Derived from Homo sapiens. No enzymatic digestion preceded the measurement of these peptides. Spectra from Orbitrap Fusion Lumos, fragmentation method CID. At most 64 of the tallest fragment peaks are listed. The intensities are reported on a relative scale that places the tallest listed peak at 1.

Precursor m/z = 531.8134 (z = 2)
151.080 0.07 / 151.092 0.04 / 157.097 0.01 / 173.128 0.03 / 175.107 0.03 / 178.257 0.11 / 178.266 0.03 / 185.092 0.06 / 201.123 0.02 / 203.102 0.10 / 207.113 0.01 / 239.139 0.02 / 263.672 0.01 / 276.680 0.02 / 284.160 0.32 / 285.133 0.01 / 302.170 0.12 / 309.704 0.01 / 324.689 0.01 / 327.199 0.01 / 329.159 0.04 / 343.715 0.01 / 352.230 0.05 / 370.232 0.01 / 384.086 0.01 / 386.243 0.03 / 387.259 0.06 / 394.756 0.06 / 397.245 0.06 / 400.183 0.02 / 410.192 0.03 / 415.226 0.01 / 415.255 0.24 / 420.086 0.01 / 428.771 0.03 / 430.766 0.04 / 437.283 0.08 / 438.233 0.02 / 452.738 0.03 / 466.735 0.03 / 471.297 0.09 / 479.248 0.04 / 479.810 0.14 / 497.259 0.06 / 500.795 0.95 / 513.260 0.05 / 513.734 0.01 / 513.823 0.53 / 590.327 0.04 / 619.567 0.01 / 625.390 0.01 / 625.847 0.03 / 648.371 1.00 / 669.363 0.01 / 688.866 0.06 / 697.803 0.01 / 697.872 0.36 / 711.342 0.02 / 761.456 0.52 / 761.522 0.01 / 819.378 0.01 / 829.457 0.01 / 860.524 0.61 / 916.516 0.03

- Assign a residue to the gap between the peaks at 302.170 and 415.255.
  Observed 113.085, residue mass 113.084, matched to leucine or isoleucine (L/I).

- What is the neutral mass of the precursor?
  First m/z − 1.00728, then × 2: 1061.612 Da.

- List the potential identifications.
  1) TTVLPLYQK (0.99)

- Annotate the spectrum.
  438.23 y3, 648.37 y5, 324.69 y5 2+, 761.46 y6, 860.52 y7, 430.77 y7 2+, 203.10 b2, 302.17 b3, 415.26 b4, 625.39 b6, 916.52 b8, 185.09 b2-H2O, 284.16 b3-H2O, 397.25 b4-H2O, 175.11 a2, 387.26 a4, 173.13 TV-CO internal, 201.12 TV internal

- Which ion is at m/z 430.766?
  You are looking at y7 2+ at m/z 430.766, which corresponds to the last 7 residues (VLPLYQK), charge 2+.

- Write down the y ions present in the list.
  y3, y5, y6 and y7.

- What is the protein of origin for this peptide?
  Calcium-activated potassium channel subunit beta-1 (KCNMB1, Q16558), residues 36 to 44.